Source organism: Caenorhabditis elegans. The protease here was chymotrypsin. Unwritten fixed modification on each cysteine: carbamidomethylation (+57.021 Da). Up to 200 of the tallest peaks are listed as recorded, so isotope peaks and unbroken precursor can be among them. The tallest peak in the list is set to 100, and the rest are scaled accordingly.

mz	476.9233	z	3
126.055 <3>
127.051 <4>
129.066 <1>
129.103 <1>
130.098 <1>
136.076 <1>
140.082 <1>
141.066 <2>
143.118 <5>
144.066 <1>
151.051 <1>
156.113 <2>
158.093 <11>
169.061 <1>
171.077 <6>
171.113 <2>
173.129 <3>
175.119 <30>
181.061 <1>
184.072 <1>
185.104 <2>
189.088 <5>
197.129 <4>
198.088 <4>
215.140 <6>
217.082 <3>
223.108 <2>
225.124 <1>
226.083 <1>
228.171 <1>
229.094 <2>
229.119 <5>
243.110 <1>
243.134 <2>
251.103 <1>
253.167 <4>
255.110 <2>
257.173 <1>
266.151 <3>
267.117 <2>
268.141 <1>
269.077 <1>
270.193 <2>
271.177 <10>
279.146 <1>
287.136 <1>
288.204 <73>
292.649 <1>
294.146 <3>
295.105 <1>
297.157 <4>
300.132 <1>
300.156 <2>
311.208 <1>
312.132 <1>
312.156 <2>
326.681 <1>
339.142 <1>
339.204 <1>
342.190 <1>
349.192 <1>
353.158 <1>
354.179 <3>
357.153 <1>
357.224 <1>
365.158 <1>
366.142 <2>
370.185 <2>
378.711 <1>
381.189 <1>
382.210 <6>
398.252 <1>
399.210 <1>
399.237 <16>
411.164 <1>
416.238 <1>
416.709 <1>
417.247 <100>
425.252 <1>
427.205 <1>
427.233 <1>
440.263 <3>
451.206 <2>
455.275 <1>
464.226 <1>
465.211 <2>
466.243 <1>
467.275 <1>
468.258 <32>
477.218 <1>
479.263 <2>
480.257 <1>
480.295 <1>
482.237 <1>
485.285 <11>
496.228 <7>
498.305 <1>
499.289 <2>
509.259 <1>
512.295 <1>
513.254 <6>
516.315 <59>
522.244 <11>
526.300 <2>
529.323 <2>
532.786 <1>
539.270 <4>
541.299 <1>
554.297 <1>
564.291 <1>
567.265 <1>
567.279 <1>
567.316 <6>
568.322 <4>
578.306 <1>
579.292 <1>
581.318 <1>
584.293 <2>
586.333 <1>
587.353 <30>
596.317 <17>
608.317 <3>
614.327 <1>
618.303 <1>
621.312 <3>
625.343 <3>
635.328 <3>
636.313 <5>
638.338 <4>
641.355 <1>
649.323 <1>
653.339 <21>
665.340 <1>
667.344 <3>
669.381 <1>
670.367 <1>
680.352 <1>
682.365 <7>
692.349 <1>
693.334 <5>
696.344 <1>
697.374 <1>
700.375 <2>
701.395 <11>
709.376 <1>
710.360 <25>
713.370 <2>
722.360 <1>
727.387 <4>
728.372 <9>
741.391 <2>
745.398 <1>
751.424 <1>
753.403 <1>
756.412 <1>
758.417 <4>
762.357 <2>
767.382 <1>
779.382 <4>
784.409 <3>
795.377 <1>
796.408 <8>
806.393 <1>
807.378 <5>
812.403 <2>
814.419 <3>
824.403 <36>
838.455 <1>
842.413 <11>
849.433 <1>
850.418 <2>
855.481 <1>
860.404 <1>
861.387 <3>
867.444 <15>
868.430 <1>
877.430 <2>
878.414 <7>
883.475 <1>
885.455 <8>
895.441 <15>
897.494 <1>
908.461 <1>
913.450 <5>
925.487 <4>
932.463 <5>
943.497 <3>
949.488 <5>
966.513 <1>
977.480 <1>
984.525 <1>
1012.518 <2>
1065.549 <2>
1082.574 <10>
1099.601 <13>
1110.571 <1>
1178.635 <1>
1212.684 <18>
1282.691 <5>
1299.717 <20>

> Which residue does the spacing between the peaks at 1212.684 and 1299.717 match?
The interval measures 87.033 and matches serine (S), residue mass 87.032.

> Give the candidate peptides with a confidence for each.
ESIRQGGNAVEIR
Match confidence: 99%

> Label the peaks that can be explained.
[(143.118, "internal-AV-CO"), (158.093, "y1-NH3"), (171.113, "internal-AV"), (175.119, "y1"), (189.088, "a2"), (215.140, "internal-EI-CO"), (217.082, "b2"), (225.124, "internal-EI-H2O"), (229.094, "internal-GGN"), (229.119, "internal-VE"), (243.110, "internal-QGG"), (243.134, "internal-EI"), (270.193, "y2-H2O"), (271.177, "y2-NH3"), (288.204, "y2"), (300.132, "internal-GGNA"), (300.156, "internal-AVE"), (312.156, "b3-H2O"), (342.190, "internal-RQG"), (357.153, "internal-QGGN"), (357.224, "internal-SIR"), (398.252, "internal-IRQ"), (399.210, "internal-RQGG"), (399.237, "y3-H2O"), (417.247, "y3"), (455.275, "internal-IRQG"), (468.258, "b4-H2O"), (485.285, "internal-SIRQ"), (498.305, "y4-H2O"), (499.289, "y4-NH3"), (516.315, "y4"), (541.299, "y10-H2O(2+)"), (586.333, "a5"), (587.353, "y5"), (596.317, "b5-H2O"), (614.327, "b5"), (641.355, "y12-H2O(2+)"), (653.339, "b6-H2O"), (700.375, "a7"), (701.395, "y6"), (710.360, "b7-H2O"), (728.372, "b7"), (741.391, "y7-NH3"), (758.417, "y7"), (814.419, "a8"), (824.403, "b8-H2O"), (842.413, "b8"), (885.455, "a9"), (895.441, "b9-H2O"), (913.450, "b9"), (925.487, "y9-H2O"), (943.497, "y9"), (984.525, "a10"), (1012.518, "b10"), (1082.574, "y10-NH3"), (1099.601, "y10"), (1212.684, "y11"), (1282.691, "y12-NH3"), (1299.717, "y12")]

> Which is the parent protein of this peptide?
Chaperonin homolog Hsp-60, mitochondrial (hsp-60, P50140), residues 120 to 132.

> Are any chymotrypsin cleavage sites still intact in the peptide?
No site was missed.